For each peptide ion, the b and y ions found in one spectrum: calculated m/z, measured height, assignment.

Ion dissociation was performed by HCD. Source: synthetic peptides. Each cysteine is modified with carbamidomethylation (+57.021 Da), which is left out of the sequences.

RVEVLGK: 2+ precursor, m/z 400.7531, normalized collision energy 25
BEGIN PEAKS
147.113   34% <y1>
204.134   68% <y2>
256.177   1% <b2>
317.218   14% <y3>
385.219   22% <b3>
416.287   8% <y4>
484.288   55% <b4>
545.329   3% <y5>
597.372   100% <b5>
644.398   3% <y6>
654.393   77% <b6>
END PEAKS

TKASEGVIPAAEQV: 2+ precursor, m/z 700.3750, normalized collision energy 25
BEGIN PEAKS
118.086   1% <y1>
230.150   4% <b2>
246.145   24% <y2>
301.187   1% <b3>
375.187   6% <y3>
388.219   2% <b4>
393.721   1% <b8^2+>
442.248   1% <b9^2+>
446.225   4% <y4>
477.766   3% <b10^2+>
513.285   8% <b11^2+>
517.262   6% <y5>
574.283   1% <b6>
577.806   13% <b12^2+>
614.314   100% <y6>
641.836   14% <b13^2+>
673.352   29% <b7>
727.398   18% <y7>
786.436   97% <b8>
826.467   1% <y8>
883.488   3% <y9>
954.525   11% <b10>
1012.531   1% <y10>
1025.563   16% <b11>
1099.563   1% <y11>
1154.605   22% <b12>
1170.600   1% <y12>
1282.664   1% <b13>
END PEAKS

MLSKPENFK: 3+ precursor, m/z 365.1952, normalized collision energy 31
BEGIN PEAKS
147.113   8% <y1>
294.181   6% <y2>
317.663   7% <y5^2+>
381.711   6% <y6^2+>
408.224   13% <y3>
425.227   4% <y7^2+>
481.769   3% <y8^2+>
537.267   7% <y4>
634.320   100% <y5>
762.414   5% <y6>
849.446   9% <y7>
END PEAKS

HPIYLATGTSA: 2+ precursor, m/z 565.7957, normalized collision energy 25
BEGIN PEAKS
177.087   100% <y2>
235.119   14% <b2>
278.135   15% <y3>
348.197   7% <b6^2+>
348.203   7% <b3>
398.721   13% <b7^2+>
427.232   8% <b8^2+>
436.204   18% <y5>
477.756   24% <b9^2+>
521.272   7% <b10^2+>
624.350   13% <b5>
695.388   59% <b6>
796.435   36% <b7>
853.457   44% <b8>
954.504   89% <b9>
END PEAKS

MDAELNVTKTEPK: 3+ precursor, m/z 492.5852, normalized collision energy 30
BEGIN PEAKS
147.113   15% <y1>
244.166   100% <y2>
247.075   48% <b2>
301.679   1% <y5^2+>
318.112   9% <b3>
352.203   3% <y6^2+>
373.208   3% <y3>
401.737   1% <y7^2+>
447.154   3% <b4>
458.759   15% <y8^2+>
474.256   17% <y4>
515.301   44% <y9^2+>
560.238   1% <b5>
579.822   23% <y10^2+>
602.351   18% <y5>
615.340   58% <y11^2+>
672.854   86% <y12^2+>
703.398   62% <y6>
802.467   29% <y7>
916.510   54% <y8>
1029.594   22% <y9>
1158.636   5% <y10>
END PEAKS

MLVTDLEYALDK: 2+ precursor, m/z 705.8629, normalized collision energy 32
BEGIN PEAKS
147.113   5% <y1>
245.132   100% <b2>
262.140   12% <y2>
344.200   13% <b3>
375.224   12% <y3>
445.248   3% <b4>
446.261   18% <y4>
534.266   1% <y9^2+>
560.275   1% <b5>
609.324   20% <y5>
738.367   15% <y6>
851.451   16% <y7>
966.478   25% <y8>
1067.526   68% <y9>
1149.586   1% <b10>
1166.594   49% <y10>
1279.678   7% <y11>
END PEAKS

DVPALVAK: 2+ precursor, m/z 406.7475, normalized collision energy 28
BEGIN PEAKS
147.113   4% <y1>
215.103   12% <b2>
218.150   3% <y2>
299.700   100% <y6^2+>
312.155   1% <b3>
317.218   6% <y3>
349.234   1% <y7^2+>
430.302   8% <y4>
501.340   11% <y5>
598.392   84% <y6>
END PEAKS

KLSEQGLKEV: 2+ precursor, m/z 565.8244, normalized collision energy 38
BEGIN PEAKS
118.086   30% <y1>
242.186   62% <b2>
247.129   8% <y2>
322.174   4% <b6^2+>
329.218   12% <b3>
375.224   86% <y3>
458.261   12% <b4>
488.308   5% <y4>
507.285   29% <b9^2+>
545.329   17% <y5>
586.320   13% <b5>
643.341   47% <b6>
673.388   11% <y6>
756.425   100% <b7>
802.430   7% <y7>
884.520   28% <b8>
889.463   45% <y8>
1002.547   22% <y9>
1013.563   5% <b9>
END PEAKS

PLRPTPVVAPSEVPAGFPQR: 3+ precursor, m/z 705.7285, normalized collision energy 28
BEGIN PEAKS
175.119   1% <y1>
200.619   1% <y3^2+>
211.144   1% <b2>
283.176   1% <b5^2+>
331.703   2% <b6^2+>
367.245   6% <b3>
381.237   9% <b7^2+>
386.709   34% <y7^2+>
400.230   7% <y3>
430.771   14% <b8^2+>
436.243   3% <y8^2+>
466.290   13% <b9^2+>
514.816   3% <b10^2+>
547.299   2% <y4>
558.332   2% <b11^2+>
565.346   2% <b5>
592.807   15% <y11^2+>
604.320   8% <y5>
622.854   12% <b12^2+>
628.325   5% <y12^2+>
672.388   7% <b13^2+>
675.357   6% <y6>
761.467   14% <b7>
772.410   100% <y7>
858.478   1% <b17^2+>
860.535   18% <b8>
871.478   7% <y8>
931.572   40% <b9>
1000.521   3% <y9>
1087.553   4% <y10>
1115.657   1% <b11>
1184.606   16% <y11>
1244.700   8% <b12>
1255.643   2% <y12>
1343.768   8% <b13>
END PEAKS